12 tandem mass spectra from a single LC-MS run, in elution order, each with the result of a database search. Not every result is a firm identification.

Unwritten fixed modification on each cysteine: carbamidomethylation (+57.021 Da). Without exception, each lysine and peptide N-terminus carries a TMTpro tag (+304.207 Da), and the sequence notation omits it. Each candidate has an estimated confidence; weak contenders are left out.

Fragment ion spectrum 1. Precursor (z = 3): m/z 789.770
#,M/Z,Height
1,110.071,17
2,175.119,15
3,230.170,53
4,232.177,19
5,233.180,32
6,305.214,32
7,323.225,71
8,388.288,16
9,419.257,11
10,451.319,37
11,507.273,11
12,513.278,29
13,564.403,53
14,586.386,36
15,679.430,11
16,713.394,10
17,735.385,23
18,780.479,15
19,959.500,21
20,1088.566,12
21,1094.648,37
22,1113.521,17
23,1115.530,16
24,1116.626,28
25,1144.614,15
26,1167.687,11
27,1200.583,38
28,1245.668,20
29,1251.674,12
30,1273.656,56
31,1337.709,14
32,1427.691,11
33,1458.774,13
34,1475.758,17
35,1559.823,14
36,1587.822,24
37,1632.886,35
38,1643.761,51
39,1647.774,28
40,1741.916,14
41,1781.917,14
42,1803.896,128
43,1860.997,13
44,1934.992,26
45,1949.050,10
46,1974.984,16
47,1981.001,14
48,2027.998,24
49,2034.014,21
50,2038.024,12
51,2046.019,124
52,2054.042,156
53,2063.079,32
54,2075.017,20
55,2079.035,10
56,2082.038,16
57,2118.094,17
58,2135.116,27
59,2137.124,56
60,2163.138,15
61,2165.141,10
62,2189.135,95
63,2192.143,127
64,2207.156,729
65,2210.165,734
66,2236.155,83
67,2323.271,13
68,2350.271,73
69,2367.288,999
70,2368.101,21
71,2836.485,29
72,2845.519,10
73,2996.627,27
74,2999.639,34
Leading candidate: NQKDEVNETDLK + a sodium ion in place of a proton (+21.982 Da) (site open) (0.40)
Precursor neutral mass: 2366.288 Da
Peak identities:
305.214: intact tag
419.257: b1
451.319: y1
564.403: y2
679.430: y3
780.479: y4
1094.648: b4
1245.668: b5
1273.656: y8
1458.774: b7
1559.823: a8
1587.822: b8
1803.896: b10
1949.050: y11
2367.288: prec

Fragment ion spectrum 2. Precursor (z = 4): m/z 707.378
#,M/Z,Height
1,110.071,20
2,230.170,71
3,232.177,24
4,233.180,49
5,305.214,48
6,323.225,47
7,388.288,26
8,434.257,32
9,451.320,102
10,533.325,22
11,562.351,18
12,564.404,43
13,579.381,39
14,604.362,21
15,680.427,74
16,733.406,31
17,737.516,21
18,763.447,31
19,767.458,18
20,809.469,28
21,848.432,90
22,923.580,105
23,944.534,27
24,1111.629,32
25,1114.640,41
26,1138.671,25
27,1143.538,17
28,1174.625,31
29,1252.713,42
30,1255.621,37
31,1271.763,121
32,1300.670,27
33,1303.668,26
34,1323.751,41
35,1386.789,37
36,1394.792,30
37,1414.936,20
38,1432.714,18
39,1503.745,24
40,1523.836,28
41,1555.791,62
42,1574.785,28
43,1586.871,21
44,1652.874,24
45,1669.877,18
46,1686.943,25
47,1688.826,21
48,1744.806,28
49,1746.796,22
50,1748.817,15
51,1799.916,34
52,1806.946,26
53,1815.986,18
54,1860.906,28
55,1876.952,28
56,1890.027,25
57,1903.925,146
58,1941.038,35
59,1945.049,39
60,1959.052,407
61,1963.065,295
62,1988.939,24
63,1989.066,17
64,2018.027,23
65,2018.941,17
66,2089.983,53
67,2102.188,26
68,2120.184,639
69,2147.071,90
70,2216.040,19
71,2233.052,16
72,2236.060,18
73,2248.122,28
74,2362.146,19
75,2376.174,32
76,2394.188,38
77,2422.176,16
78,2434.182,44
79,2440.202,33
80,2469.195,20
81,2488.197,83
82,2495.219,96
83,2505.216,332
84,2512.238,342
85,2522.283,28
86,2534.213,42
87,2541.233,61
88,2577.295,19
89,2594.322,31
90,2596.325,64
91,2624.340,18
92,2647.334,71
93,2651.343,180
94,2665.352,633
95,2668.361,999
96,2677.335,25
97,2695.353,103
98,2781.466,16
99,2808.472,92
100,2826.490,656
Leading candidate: KADSQNAAEETELETQK with a sodium ion in place of a proton (+21.982 Da) (unlocalised) (0.40)
Precursor neutral mass: 2825.483 Da
Peak identities:
305.214: intact tag
451.320: y1
562.351: y2-NH3
579.381: y2
680.427: y3
737.516: b1
809.469: y4
923.580: b3
1138.671: b5
1174.625: y7
1252.713: b6
1303.668: y8
1323.751: b7
1394.792: b8
1432.714: y9
1503.745: y10
1523.836: b9
1574.785: y11
1652.874: b10
1688.826: y12
1903.925: y14
2018.027: b13
2018.941: y15
2089.983: y16
2147.071: b14
2248.122: b15
2376.174: b16
2826.490: prec

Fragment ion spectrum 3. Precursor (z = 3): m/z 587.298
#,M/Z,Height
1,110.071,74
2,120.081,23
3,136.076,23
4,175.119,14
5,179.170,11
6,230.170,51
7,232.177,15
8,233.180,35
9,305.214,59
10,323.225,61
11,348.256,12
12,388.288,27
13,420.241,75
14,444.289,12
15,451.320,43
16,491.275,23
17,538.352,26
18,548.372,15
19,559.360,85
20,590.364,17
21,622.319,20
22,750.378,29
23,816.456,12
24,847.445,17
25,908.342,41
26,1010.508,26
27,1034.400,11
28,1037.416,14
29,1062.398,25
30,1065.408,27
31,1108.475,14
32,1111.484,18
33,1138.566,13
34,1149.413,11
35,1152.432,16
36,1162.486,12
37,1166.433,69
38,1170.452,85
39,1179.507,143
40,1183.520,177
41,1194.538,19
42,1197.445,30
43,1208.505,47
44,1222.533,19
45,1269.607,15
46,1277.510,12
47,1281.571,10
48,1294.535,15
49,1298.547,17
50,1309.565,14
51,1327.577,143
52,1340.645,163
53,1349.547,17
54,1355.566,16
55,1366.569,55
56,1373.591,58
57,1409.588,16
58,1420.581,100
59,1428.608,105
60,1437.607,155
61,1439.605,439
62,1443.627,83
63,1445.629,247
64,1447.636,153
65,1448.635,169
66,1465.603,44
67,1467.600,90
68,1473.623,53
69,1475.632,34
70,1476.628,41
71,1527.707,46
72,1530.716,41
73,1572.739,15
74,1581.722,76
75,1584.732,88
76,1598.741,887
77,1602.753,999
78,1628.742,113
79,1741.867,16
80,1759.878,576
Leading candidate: DAMQYASESK + a sodium ion in place of a proton (+21.982 Da) (site open) (0.40)
Precursor neutral mass: 1758.872 Da
Peak identities:
136.076: immonium Y
305.214: intact tag
420.241: b1
451.320: y1
491.275: b2
538.352: y2
622.319: b3
750.378: b4
847.445: y5
1010.508: y6
1138.566: y7
1194.538: a8
1222.533: b8
1269.607: y8
1281.571: a9
1309.565: b9
1340.645: y9
1759.878: prec

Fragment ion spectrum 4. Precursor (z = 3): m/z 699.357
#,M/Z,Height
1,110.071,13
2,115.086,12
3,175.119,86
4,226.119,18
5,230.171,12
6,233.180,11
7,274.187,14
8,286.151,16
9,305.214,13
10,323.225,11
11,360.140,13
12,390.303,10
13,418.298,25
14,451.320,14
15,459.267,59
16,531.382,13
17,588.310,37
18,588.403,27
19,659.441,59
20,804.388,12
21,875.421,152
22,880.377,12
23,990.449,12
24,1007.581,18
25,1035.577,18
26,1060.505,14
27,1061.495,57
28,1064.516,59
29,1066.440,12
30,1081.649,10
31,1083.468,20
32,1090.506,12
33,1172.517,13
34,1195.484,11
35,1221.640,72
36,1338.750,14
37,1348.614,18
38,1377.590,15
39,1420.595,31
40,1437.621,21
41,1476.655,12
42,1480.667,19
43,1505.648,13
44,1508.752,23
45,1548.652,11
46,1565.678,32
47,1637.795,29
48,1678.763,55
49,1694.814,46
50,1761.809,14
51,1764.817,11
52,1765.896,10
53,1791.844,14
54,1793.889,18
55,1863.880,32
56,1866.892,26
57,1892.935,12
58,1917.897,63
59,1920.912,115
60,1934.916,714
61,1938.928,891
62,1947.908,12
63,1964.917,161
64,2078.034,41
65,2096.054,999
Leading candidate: LLGAPQEADASEEGVQR and a sodium ion in place of a proton (+21.982 Da), position not fixed by the fragments (0.90)
Precursor neutral mass: 2095.049 Da
Peak identities:
175.119: y1
226.119: GAP internal
286.151: y2-NH3
305.214: intact tag
390.303: a1
418.298: b1
459.267: y4
531.382: b2
588.310: y5
588.403: b3
659.441: b4
804.388: y7
875.421: y8
990.449: y9
1007.581: a7
1035.577: b7
1061.495: y10
1195.484: y11-NH3
1221.640: b9
1420.595: y13-NH3
1437.621: y13
1508.752: b12
1548.652: y15-NH3
1565.678: y15
1637.795: b13
1678.763: y16
1694.814: b14
1765.896: a15
1793.889: b15
2096.054: prec

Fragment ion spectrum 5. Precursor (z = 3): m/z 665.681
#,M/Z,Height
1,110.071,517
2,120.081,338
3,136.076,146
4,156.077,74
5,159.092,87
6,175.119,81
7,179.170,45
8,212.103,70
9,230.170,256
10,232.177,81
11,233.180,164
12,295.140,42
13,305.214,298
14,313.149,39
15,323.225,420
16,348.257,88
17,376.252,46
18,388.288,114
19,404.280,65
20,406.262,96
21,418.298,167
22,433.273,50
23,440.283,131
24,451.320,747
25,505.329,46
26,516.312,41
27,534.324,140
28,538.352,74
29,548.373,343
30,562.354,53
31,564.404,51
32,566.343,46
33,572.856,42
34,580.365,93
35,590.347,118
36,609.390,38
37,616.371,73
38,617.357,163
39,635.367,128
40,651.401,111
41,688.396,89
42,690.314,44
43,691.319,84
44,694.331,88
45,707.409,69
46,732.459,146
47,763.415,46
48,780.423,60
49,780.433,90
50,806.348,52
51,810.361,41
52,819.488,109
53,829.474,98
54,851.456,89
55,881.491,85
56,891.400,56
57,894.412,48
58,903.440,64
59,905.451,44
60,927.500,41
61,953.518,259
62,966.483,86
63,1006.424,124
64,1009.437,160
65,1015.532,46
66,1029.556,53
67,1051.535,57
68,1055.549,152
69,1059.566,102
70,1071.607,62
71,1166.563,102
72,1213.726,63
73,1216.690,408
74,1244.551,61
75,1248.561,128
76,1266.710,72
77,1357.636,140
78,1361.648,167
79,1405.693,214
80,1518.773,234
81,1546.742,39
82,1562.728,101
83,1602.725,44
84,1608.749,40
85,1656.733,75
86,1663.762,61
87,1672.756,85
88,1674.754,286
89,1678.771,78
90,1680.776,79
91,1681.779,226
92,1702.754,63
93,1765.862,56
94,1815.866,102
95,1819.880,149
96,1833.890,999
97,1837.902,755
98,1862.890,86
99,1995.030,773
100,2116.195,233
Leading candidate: GDIPGLGDDGYGTK with a sodium ion in place of a proton (+21.982 Da); the site is not settled (0.40)
Precursor neutral mass: 1994.021 Da
Peak identities:
136.076: immonium Y
305.214: intact tag
451.320: y1
562.354: a3
590.347: b3
609.390: y3
829.474: y5
966.483: y6
1029.556: b8
1166.563: b9
1405.693: y11
1518.773: y12
1995.030: prec

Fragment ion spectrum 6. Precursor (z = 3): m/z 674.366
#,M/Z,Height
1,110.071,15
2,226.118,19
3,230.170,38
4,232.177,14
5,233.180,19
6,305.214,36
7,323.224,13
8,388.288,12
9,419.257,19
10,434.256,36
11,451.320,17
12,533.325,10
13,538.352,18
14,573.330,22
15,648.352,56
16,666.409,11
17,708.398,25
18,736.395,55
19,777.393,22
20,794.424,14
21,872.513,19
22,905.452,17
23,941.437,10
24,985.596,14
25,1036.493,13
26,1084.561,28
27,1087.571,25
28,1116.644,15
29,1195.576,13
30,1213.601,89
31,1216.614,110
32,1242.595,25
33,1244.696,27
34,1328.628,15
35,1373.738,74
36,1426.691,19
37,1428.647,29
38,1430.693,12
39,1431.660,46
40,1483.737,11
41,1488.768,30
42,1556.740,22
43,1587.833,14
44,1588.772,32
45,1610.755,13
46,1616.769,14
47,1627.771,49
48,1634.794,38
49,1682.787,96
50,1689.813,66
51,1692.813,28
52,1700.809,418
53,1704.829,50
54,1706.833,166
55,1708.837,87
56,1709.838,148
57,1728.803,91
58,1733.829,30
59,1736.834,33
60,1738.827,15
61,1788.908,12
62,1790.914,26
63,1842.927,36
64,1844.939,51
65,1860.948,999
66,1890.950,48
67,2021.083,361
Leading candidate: unknown
Precursor neutral mass: 2020.076 Da

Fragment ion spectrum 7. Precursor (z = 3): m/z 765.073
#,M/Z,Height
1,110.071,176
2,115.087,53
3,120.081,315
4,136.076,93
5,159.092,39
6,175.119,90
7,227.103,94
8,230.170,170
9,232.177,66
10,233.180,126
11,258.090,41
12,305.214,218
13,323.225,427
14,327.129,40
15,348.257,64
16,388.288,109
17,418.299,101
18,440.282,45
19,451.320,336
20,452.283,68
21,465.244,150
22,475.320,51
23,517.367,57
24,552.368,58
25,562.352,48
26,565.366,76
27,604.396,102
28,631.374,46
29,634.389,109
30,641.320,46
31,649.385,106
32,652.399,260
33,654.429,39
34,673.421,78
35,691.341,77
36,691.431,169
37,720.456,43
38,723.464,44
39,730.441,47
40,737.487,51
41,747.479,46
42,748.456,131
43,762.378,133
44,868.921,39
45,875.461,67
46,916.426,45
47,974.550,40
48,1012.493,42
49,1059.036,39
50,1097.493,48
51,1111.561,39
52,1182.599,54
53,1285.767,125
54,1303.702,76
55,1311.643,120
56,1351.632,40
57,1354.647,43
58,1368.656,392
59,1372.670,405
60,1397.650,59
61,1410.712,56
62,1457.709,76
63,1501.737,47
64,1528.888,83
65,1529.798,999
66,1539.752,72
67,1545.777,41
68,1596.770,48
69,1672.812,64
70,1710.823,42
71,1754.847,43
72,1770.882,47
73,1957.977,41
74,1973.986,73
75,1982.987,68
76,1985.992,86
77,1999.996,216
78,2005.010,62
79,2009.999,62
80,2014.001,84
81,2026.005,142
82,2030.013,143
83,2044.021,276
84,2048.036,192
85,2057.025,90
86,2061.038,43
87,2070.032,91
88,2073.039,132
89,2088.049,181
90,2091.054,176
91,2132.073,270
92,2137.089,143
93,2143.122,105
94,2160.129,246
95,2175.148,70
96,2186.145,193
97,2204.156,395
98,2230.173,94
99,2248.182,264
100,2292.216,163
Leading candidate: GLSSVPEVAEVETTTK + a calcium ion in place of two protons (+37.947 Da) (site open) (0.40)
Precursor neutral mass: 2292.197 Da
Peak identities:
305.214: intact tag
451.320: y1
475.320: b2
552.368: y2
562.352: b3
631.374: b4-H2O
649.385: b4
720.456: a5
730.441: b5-H2O
748.456: b5
1012.493: b7
1111.561: b8
1182.599: b9
1311.643: b10
1410.712: b11
1539.752: b12
1545.777: y11

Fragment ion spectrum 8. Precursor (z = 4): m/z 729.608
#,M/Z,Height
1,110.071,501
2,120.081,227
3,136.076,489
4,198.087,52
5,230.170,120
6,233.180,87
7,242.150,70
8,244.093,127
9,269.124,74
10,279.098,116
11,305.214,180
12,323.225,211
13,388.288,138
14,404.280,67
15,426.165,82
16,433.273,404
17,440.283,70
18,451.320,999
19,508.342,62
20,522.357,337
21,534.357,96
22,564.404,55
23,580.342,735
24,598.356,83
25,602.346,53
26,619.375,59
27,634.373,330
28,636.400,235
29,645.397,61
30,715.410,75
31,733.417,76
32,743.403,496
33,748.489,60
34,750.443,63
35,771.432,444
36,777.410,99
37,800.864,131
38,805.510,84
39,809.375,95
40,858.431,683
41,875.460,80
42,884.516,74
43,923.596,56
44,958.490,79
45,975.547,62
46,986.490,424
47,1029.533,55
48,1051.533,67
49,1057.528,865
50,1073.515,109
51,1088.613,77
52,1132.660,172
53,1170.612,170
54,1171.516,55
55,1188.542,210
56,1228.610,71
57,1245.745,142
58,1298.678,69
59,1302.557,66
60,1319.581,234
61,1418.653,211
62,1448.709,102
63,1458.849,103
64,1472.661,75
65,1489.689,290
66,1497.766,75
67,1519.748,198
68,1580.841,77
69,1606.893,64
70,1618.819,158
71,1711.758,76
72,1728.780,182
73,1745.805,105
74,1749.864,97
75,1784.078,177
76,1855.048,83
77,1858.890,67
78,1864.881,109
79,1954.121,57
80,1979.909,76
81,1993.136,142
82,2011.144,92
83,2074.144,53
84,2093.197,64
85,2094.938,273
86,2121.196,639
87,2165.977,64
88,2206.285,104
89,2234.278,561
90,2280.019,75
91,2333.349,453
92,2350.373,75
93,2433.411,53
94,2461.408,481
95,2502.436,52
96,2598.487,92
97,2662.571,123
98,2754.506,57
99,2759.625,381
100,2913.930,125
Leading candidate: QFYDQALQQAVMDDDANNAK plus a sodium ion in place of a proton (+21.982 Da), site not determined (0.90)
Precursor neutral mass: 2914.403 Da
Peak identities:
120.081: immonium F
136.076: immonium Y
242.150: LQ internal
244.093: DQ internal
279.098: YD internal
305.214: intact tag
426.165: FYD internal
433.273: b1
451.320: y1
522.357: y2
580.342: b2
619.375: y3-NH3
636.400: y3
715.410: a3
733.417: y4-NH3
743.403: b3
750.443: y4
800.864: y12-NH3++
809.375: y12++
858.431: b4
958.490: a5
986.490: b5
1029.533: a6
1051.533: y7
1057.528: b6
1170.612: b7
1171.516: y8-NH3
1188.542: y8
1298.678: b8
1302.557: y9-NH3
1319.581: y9
1418.653: y10
1472.661: y11-NH3
1489.689: y11
1497.766: b10
1728.780: y13-NH3
1745.805: y13
1858.890: y14
1864.881: b13
1979.909: b14
2094.938: b15
2165.977: b16
2280.019: b17

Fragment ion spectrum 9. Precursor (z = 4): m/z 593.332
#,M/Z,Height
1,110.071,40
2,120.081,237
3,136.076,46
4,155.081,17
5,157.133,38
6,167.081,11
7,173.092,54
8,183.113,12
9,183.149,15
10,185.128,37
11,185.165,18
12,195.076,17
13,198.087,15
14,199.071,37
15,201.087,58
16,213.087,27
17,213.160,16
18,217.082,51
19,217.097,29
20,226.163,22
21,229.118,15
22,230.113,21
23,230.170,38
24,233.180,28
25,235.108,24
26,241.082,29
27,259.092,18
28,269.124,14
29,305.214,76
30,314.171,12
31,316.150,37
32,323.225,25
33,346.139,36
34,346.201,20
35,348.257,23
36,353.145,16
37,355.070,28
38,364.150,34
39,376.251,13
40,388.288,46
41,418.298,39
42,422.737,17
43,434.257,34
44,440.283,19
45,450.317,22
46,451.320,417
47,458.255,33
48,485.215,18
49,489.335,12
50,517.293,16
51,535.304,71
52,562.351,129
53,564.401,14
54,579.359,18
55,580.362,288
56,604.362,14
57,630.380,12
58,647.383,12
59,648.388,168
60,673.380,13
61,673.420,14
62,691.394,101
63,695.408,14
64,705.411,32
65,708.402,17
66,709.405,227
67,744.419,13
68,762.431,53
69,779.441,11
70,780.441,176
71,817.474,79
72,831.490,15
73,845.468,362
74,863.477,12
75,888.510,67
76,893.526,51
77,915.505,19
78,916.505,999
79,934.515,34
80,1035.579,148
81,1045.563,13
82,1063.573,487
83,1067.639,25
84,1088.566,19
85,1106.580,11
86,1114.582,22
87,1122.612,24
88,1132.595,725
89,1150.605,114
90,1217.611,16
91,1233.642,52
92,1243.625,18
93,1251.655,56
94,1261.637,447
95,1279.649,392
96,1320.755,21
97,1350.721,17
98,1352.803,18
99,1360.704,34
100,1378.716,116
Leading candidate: not identified
Precursor neutral mass: 2369.299 Da

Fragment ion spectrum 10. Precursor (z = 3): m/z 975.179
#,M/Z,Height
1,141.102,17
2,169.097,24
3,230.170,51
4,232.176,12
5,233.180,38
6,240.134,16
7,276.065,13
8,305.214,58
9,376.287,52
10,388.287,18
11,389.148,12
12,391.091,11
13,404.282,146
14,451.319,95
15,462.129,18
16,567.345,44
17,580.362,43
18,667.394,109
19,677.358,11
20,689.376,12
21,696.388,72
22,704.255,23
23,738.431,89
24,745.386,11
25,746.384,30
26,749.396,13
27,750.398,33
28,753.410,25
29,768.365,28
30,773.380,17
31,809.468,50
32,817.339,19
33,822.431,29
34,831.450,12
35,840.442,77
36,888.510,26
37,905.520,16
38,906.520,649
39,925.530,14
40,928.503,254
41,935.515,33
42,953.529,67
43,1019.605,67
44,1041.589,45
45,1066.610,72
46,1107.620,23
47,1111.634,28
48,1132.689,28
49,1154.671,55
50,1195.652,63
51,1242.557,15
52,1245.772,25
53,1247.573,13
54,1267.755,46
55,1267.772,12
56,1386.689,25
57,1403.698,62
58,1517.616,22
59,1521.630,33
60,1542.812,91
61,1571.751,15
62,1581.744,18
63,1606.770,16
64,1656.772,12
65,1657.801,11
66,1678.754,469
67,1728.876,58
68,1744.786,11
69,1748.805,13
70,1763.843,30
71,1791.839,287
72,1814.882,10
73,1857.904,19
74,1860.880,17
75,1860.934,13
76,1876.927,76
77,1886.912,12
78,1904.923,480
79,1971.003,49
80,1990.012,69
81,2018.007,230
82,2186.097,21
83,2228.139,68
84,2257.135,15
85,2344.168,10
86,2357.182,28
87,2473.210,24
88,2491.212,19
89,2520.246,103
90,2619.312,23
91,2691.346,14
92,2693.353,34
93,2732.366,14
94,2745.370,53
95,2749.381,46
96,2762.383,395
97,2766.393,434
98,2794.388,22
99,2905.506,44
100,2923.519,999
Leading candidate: VYEGSILEADCDILIPAASEK plus a sodium ion in place of a proton (+21.982 Da), site not determined (0.90)
Precursor neutral mass: 2922.515 Da
Peak identities:
141.102: PA-CO internal
169.097: PA internal
240.134: PAA internal
276.065: CD internal
305.214: intact tag
376.287: a1
389.148: CDI internal
404.282: b1
451.319: y1
567.345: b2
580.362: y2
667.394: y3
696.388: b3
738.431: y4
753.410: b4
809.468: y5
822.431: b5-H2O
840.442: b5
888.510: y6-H2O
906.520: y6
925.530: a6
935.515: b6-H2O
953.529: b6
1019.605: y7
1066.610: b7
1132.689: y8
1195.652: b8
1245.772: y9
1403.698: b10
1678.754: b12
1728.876: y13
1763.843: a13
1791.839: b13
1857.904: y14
1876.927: a14
1886.912: b14-H2O
1904.923: b14
1971.003: y15
1990.012: a15
2018.007: b15
2186.097: b17
2228.139: y18
2257.135: b18
2344.168: b19
2357.182: y19
2473.210: b20
2520.246: y20
2923.519: prec

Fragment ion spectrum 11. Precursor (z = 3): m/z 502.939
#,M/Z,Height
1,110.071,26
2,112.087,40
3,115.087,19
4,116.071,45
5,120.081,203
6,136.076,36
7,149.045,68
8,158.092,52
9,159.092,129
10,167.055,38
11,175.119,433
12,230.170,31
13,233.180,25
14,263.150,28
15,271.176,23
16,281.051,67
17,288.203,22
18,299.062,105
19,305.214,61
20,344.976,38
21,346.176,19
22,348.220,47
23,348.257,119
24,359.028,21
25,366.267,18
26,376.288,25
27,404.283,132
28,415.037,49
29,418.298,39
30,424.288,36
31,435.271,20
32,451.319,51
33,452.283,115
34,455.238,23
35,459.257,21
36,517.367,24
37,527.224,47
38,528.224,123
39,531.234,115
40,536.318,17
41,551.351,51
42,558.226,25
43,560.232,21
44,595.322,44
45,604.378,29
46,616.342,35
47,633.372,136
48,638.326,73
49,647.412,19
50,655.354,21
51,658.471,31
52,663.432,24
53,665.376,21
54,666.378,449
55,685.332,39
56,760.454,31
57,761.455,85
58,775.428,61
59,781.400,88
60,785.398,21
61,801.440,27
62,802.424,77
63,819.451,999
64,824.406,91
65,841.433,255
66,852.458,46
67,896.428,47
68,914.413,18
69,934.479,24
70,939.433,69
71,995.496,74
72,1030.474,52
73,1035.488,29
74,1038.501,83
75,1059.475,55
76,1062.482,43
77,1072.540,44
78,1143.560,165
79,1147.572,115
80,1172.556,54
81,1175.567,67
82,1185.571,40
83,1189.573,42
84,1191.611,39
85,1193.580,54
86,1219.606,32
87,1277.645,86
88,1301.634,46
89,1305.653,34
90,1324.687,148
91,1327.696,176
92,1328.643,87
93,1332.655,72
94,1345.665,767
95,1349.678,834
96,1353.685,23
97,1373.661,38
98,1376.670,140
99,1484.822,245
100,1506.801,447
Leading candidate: unknown
Precursor neutral mass: 1505.795 Da

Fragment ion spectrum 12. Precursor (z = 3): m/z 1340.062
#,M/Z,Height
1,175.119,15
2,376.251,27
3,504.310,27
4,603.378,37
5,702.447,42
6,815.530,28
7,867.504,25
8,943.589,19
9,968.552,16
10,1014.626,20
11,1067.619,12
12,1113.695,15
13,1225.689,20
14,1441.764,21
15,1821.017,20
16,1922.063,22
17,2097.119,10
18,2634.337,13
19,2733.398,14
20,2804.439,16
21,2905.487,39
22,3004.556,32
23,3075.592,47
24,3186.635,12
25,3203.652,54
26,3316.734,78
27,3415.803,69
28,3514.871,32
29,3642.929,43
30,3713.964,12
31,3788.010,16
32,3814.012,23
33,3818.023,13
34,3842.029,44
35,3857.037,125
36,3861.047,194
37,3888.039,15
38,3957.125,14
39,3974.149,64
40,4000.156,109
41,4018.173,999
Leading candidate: none found
Precursor neutral mass: 4017.164 Da

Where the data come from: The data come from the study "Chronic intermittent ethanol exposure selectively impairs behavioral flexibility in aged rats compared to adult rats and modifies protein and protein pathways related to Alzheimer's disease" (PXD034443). Sample source (organism): Rattus norvegicus. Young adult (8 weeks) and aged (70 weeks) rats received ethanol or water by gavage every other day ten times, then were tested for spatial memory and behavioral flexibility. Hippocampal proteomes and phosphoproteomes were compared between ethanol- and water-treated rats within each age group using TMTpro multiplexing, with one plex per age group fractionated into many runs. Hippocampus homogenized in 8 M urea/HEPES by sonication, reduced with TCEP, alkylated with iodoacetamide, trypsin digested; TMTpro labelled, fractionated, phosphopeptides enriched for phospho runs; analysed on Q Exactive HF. Recorded for this sample: material: hippocampus; time: aged (70 weeks old at start); tmt mix: ethanol gavage and water gavage rats; fraction: 20. The proteins underwent trypsin digestion. Instrument | Q Exactive HF.